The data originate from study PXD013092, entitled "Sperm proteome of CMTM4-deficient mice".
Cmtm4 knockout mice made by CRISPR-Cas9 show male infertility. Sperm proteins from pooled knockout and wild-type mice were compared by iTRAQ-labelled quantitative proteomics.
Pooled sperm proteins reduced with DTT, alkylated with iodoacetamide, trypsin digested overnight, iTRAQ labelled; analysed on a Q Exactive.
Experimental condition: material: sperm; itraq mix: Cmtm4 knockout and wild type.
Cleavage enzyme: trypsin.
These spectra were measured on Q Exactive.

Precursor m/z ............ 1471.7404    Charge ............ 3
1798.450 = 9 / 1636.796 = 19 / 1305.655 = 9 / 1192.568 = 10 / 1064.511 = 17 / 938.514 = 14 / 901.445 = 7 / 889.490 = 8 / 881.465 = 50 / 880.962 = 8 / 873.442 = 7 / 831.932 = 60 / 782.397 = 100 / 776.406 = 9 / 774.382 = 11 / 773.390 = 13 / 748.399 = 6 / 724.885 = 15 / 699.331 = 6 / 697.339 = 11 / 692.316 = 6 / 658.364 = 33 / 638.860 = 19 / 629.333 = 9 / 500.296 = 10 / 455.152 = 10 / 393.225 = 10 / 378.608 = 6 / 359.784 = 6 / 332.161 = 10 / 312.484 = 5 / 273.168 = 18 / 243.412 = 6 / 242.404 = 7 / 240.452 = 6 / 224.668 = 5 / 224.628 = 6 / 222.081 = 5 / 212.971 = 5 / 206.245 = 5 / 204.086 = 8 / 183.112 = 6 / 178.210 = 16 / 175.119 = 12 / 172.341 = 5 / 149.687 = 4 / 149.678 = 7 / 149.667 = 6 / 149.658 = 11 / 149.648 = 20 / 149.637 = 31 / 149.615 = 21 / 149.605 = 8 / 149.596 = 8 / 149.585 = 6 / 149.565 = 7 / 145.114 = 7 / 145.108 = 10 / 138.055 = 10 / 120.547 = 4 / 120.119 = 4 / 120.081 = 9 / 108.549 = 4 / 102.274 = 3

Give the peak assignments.
y_1 +R 175.119, y_6 658.364, y_7 +D 773.390, y_8 +Q 901.445, y_9 +Y 1064.511, y_10 +Q 1192.568, y_11 +L 1305.655, y_14 +PAY 1636.796, b_1 +[iTRAQ4plex]-Q 273.168, b_3 +VQ 500.296, b_4 +E 629.333, b_5 +F 776.406, b_6 +L 889.490, b_8 2+ +K[iTRAQ4plex]D 638.860, b_10 2+ +GD 724.885, b_11 2+ +D 782.397, b_12 2+ +V 831.932, b_13 2+ +V 881.465, internal PAY 332.161, Imm-F 120.081, cleaved tag 145.108

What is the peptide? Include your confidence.
[iTRAQ4plex]-QVQEFLK[iTRAQ4plex]DGDDVVIIGLFQGDGDPAYLQYQDAANNLR 0.99

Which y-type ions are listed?
y1, y6, y7, y8, y9, y10, y11 and y14.